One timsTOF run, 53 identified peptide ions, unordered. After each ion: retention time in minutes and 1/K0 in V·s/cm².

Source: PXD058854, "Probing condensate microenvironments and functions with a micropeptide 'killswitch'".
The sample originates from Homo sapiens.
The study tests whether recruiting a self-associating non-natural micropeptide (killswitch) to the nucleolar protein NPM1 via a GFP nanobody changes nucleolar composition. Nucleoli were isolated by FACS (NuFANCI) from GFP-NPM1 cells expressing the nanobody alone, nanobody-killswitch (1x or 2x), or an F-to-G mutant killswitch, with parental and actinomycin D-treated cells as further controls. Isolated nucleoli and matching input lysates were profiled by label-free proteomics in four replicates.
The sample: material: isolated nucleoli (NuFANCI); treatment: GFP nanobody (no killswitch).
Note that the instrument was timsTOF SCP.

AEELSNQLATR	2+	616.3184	21.1	0.915
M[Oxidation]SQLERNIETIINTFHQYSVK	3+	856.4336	57.7	1.052
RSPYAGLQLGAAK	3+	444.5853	26.5	0.761
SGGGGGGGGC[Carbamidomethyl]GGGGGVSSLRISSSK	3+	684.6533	20.1	0.996
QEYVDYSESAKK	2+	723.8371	15.5	0.999
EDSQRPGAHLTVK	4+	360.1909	13.6	0.728
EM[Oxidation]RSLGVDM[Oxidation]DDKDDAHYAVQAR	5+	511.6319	19.6	0.876
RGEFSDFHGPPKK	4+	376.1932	15.9	0.691
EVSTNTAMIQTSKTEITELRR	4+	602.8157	32.2	0.873
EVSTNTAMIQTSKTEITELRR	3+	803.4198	32.2	1.036
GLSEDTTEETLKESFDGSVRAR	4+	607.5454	34.6	0.876
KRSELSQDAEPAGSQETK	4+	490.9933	11.8	0.798
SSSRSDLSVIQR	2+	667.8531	19.6	0.984
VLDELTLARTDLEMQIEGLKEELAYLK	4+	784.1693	63.0	0.995
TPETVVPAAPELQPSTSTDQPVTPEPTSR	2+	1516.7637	38.3	1.415
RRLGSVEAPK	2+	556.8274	12.3	0.883
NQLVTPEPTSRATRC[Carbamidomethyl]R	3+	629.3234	27.9	0.909
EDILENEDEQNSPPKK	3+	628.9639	18.8	0.863
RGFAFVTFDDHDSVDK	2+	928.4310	36.6	1.124
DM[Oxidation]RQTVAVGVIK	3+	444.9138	24.4	0.740
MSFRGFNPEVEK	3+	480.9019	31.6	0.816
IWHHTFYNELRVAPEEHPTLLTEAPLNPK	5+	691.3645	41.8	0.980
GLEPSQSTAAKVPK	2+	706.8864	17.8	1.003
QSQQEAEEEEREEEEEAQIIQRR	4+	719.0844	27.1	0.962
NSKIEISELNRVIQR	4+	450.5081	33.9	0.761
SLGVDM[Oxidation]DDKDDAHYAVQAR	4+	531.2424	21.0	0.865
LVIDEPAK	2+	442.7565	22.4	0.806
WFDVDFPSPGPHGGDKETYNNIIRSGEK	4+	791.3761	41.4	0.942
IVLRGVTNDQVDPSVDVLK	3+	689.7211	39.1	0.865
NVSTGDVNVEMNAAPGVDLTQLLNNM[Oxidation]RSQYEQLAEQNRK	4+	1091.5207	51.1	1.202
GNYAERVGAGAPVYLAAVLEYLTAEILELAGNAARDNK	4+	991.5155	65.6	1.242
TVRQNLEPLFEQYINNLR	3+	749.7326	51.9	0.914
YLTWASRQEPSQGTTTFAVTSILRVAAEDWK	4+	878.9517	59.7	1.093
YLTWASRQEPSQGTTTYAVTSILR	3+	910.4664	44.7	1.016
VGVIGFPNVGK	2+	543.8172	39.1	0.857
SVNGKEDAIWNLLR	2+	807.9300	45.3	1.078
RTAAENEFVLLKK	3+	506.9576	27.6	0.813
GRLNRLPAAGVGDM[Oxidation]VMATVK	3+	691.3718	33.0	0.973
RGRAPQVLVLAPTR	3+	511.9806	27.0	0.844
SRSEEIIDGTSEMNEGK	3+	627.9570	22.1	0.918
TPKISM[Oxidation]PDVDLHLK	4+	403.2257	31.3	0.727
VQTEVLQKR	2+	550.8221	14.3	0.904
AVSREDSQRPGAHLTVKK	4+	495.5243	11.8	0.785
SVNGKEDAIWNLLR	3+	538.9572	45.3	0.825
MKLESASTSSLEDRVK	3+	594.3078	24.2	0.894
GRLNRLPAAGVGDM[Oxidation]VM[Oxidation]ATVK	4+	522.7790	27.3	0.830
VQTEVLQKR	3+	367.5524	14.3	0.704
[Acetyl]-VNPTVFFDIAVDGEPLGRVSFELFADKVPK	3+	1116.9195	64.0	1.203
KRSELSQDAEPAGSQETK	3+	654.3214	11.8	0.831
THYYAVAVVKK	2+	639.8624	17.9	0.966
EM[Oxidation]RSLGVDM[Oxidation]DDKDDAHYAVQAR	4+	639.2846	19.5	0.880
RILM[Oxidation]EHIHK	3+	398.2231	11.5	0.715
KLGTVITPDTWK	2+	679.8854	32.2	0.973